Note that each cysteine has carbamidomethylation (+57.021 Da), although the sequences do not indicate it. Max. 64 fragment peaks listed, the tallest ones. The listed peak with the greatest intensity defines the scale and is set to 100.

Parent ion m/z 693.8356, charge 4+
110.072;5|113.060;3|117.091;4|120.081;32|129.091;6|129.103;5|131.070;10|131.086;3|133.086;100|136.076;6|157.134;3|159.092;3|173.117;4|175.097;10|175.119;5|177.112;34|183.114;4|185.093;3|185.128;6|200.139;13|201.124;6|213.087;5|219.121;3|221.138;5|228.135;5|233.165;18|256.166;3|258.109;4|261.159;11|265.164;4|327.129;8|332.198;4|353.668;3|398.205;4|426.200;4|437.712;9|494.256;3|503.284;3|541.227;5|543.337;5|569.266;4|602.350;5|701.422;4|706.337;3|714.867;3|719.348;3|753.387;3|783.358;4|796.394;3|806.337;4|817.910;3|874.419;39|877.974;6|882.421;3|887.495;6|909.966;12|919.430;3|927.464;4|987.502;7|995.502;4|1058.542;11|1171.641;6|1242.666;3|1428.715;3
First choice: NISDGFDGIPDNVDAALALPAHSYSGR (prob. 90%)
Mods: none | Matched intensity: 38% | Bonds covered: 12 of 26 | Protein: Vitronectin (VTN, P04004) | Protein's organism: Homo sapiens
Identified fragments:
874.42: y8
120.08: Imm-F
200.14: a2
1058.54: y10
437.71: y8²⁺
327.13: int PDN
987.50: y9
136.08: Imm-Y
1171.64: y11
175.12: y1
110.07: Imm-H
541.23: int PDNVD
228.14: b2
927.46: y18²⁺
569.27: y5
258.11: int DAA
426.20: int PDNV
806.34: b8
494.26: y9²⁺
714.87: y14²⁺
706.34: y6
1242.67: y12
256.17: int AAL
1428.72: y14
353.67: y6²⁺
919.43: b9

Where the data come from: Species sampled: Homo sapiens. Sample details: material: integrin adhesion complexes from keratinocytes; time: 72 h culture; extract: DTBP-crosslinked integrin adhesion complex isolation, in-gel trypsin digestion. Proteins were digested with trypsin. What were the spectra measured on? Q Exactive HF.